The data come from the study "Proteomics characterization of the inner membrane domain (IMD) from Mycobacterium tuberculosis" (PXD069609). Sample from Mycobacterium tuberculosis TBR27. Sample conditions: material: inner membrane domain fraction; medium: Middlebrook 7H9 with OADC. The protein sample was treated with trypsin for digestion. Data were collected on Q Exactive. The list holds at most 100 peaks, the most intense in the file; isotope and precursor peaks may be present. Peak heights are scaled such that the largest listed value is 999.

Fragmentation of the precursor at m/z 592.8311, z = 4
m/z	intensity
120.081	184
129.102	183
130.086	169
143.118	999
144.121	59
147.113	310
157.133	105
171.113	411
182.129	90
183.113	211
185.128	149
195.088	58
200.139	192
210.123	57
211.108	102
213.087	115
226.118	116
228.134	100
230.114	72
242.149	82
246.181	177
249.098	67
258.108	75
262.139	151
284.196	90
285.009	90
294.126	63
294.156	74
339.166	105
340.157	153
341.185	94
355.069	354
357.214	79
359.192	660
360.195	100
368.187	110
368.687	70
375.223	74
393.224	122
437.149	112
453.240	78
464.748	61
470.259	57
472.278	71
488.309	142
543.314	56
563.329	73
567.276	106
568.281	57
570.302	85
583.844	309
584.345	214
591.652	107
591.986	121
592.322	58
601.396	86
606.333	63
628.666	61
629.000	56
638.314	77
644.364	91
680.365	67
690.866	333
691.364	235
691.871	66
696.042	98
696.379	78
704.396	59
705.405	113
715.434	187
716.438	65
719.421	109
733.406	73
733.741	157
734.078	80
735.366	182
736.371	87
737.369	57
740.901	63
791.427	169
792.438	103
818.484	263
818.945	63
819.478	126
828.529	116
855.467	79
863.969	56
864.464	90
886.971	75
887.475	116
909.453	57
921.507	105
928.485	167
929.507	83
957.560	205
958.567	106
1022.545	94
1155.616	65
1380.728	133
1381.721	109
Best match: AVLALQHGVVPQNLHFTALPDK [99%]
Mods: none | Formula: C109H174N30O29 | Theoretical neutral mass: 2367.3063 Da | Precursor mass error: -4.6 ppm | Backbone bonds with an ion: 13 of 21 | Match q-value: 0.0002 | From protein: Mycocerosic acid synthase-like polyketide synthase (pks5, O53901) | Protein positions: 369-390 | Organism: Mycobacterium tuberculosis | Residues whose order the peaks leave open: A1-V2, A4-Q6, H7-V10, P11-Q12, N13-L14
Peak annotations: 143.118 = a2; 359.192 = y3; 171.113 = b2; 690.866 = y12^2; 147.113 = y1; 691.364 = y12^2+i; 120.081 = Imm-F; 129.102 = y1-18; 130.086 = y1-17; 791.427 = y7; 928.485 = y8; 340.157 = internal PQN; 262.139 = y2; 1380.728 = y12; 393.224 = internal HGVV; 887.475 = y16^2+i; 1381.721 = y12+i; 792.438 = y7+i; 360.195 = y3+i; 341.185 = y3-18; 644.364 = y6; 284.196 = b3; 453.240 = internal PQNL; 886.971 = y16^2; 294.156 = internal HGV; 472.278 = y4; 691.871 = y12^2+2i; 1155.616 = y10; 464.748 = y8^2; 144.121 = a2+i; 737.369 = internal PQNLHF; 543.314 = y5